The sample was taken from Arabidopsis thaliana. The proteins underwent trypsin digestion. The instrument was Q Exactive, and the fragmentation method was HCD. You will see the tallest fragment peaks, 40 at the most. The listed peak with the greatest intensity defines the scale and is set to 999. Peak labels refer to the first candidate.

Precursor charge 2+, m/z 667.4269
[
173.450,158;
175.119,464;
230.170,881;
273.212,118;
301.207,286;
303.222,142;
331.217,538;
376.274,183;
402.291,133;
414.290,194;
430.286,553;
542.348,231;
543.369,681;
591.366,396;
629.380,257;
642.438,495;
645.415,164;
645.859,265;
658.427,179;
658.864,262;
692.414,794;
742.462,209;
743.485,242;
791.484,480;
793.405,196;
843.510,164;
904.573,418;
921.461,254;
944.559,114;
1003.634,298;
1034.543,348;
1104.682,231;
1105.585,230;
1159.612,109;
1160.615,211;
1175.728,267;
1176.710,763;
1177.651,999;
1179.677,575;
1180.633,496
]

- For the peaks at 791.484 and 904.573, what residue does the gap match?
  With a residue mass of 113.084, leucine or isoleucine (L/I) matches the gap of 113.089.

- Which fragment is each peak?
  y1 +K(+229.16) at 376.274, y4 +GGT at 591.366, y5 +T at 692.414, y6 +V at 791.484, y7 +L at 904.573, y8 +V at 1003.634, b1 +(+229.16)-T at 331.217, b2 +V at 430.286, b3 +L at 543.369, b4 +V at 642.438, b5 +T at 743.485, a1 at 303.222, a2 at 402.291, tag ion at 230.170

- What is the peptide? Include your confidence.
  (+229.16)-TVLVTGGTK(+229.16)
Assignment confidence: 99%
Alternatives: none in contention
Likely co-fragmented peptide: (+229.16)-ALQSLTTSER [z=2] - y1 at 175.119, b2 at 414.290, b3 at 542.348, b4 at 629.380, b5 at 742.462, y7 at 793.405, b6 at 843.510, y8 at 921.461, b7 at 944.559, y9 at 1034.543